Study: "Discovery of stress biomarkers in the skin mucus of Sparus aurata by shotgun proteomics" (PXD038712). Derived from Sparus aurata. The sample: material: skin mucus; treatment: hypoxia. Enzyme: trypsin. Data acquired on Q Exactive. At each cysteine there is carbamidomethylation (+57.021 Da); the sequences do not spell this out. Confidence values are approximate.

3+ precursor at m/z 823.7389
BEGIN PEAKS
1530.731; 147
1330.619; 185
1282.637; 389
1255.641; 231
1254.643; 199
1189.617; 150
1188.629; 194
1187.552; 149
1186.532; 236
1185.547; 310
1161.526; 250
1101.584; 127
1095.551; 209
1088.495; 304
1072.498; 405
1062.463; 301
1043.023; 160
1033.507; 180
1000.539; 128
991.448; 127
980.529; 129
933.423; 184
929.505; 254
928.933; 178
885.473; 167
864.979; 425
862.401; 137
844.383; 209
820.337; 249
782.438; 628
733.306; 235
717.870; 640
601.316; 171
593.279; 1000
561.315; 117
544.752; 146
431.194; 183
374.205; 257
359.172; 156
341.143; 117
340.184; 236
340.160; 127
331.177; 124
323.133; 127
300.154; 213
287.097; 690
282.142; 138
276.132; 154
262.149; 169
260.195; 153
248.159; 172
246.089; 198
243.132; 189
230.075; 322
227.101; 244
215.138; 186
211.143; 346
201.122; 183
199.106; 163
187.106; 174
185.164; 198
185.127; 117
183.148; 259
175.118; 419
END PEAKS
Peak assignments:
- y5, 601.316
- y11, 1330.619
- y13, 1530.731
- b2, 230.075
- b3, 287.097
Possible sequences:
1) DNGVPLETLTVYQTAEHPDLEK (confidence 0.60)
2) another sequence or form (confidence 0.40)